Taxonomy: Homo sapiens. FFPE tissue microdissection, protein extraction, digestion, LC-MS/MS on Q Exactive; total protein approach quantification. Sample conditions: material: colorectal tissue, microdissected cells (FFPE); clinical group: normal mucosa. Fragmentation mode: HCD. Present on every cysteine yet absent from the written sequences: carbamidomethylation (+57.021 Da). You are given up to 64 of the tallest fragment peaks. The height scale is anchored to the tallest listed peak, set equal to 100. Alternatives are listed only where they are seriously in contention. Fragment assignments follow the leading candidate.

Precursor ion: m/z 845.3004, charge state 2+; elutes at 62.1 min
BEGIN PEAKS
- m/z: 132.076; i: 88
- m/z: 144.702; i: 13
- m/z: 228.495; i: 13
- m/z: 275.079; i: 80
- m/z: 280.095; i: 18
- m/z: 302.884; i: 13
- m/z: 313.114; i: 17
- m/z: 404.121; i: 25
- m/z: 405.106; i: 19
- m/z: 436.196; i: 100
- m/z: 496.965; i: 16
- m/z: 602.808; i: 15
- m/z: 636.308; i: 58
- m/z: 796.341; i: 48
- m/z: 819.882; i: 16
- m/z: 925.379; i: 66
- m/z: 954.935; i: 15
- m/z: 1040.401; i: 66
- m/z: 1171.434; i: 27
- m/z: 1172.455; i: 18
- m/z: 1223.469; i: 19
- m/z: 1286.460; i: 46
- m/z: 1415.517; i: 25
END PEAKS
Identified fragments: 280.095 y2 +NM(+15.99); 436.196 y3 +R; 636.308 y5 +SI; 796.341 y6 +C; 925.379 y7 +E; 1040.401 y8 +D; 1171.434 y9 +M; 1286.460 y10 +D; 1415.517 y11 +E; 275.079 b2 +NC; 404.121 b3 +E; 405.106 internal CED
Peptide call: NCEDMDECSIRNM(+15.99) (prob. 99%)
PTMs: oxidation on M13 | Calculated monoisotopic mass: 1688.5899 Da | Precursor mass error: -2.1 ppm | Intensity explained: 70% | Cleavages seen: 9 of 12 | Protein's organism: Homo sapiens | Neutral mass: 1688.586 Da | Order taken from the database: N1-C2, S9-I10, N12-M13